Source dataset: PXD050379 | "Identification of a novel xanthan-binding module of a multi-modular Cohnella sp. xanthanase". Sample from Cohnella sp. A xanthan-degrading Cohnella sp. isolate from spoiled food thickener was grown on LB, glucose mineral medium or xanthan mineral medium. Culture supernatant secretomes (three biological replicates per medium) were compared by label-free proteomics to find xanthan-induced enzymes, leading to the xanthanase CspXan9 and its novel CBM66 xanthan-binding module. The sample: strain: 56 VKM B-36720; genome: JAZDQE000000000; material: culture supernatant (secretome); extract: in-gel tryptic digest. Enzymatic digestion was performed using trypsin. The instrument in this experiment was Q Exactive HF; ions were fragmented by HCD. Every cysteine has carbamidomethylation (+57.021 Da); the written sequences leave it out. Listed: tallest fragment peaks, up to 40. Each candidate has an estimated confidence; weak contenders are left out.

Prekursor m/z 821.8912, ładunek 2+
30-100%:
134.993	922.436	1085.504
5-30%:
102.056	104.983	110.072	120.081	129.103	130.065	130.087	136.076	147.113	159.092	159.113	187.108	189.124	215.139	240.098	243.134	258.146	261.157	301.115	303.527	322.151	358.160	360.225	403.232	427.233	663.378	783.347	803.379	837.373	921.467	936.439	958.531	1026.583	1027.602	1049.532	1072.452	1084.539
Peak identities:
147.113,y1
922.436,y7
1085.504,y8
243.134,b2
358.160,b3
129.103,y1-18
130.087,y1-17
215.139,a2
102.056,imm(E)
120.081,imm(F)
136.076,imm(Y)
Best candidate: LEDSLYPFLEECK (0.90)
PTMs: only the fixed ones | Formula: C74H111N15O25S | Theoretical neutral mass: 1641.7596 Da | From protein: Class I SAM-dependent methyltransferase (KB449_11400, A0ABT6TFF1) | Position in protein: 209-221 | Order not shown by the fragments: L1-E2, S4-L5, P7-C12